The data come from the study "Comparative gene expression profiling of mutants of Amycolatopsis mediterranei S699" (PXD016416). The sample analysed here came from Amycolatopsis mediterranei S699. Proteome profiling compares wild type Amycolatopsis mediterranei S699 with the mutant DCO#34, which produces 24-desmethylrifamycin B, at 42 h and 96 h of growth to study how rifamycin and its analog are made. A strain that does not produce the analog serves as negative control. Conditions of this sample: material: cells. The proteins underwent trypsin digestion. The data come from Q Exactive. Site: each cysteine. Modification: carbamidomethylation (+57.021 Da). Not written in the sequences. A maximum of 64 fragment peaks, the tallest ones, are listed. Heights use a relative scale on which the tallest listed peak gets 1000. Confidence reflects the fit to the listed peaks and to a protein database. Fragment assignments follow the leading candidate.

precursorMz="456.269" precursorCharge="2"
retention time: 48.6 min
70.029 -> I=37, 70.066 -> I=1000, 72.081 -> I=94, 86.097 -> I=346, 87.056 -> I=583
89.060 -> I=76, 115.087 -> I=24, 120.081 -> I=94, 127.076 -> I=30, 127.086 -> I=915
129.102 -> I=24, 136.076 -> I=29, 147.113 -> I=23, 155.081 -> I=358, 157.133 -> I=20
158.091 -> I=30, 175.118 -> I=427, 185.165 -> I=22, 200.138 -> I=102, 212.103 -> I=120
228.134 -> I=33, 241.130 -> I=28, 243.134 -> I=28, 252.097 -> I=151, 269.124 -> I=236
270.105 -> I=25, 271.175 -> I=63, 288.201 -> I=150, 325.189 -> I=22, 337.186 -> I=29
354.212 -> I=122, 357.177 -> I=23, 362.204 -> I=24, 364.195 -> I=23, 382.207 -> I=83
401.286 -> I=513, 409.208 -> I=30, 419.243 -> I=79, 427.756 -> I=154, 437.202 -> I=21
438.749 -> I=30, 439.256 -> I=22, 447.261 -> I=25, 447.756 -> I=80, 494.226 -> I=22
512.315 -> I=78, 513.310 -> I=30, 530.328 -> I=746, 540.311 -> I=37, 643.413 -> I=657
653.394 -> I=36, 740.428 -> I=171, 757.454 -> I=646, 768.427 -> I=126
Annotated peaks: y1 +R at 175.118, y2 +L at 288.201, y3 +L at 401.286, y4 +E at 530.328, y5 +L at 643.413, y6 +N at 757.454, y7^2+ +P at 427.756, b2 +GP at 155.081, b3 +N at 269.124, b4 +L at 382.207, y1-17 at 158.091, y2-17 at 271.175, y4-18 at 512.315, y6-17 at 740.428, y7-17^2+ at 419.243, b3-17 at 252.097, b4-18 at 364.195, b5-17 at 494.226, a2 at 127.086, a3 at 241.130, a4 at 354.212, p-18^2+ at 447.261, p-17^2+ at 447.756, int. NL-28 at 200.138, int. PN at 212.103, int. NL at 228.134, int. LE at 243.134, int. PNL at 325.189, int. NLE at 357.177, imm P at 70.066, imm L/I at 86.097, imm N at 87.056
Best hit: GPNLELLR
Certainty: almost certain
Alternative assignments: n/a
Mods: none
Chemical formula: C40H70N12O12
Calculated mass: 910.5236 Da
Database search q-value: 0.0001
Observed mass: 910.523 Da
Order taken from the database: none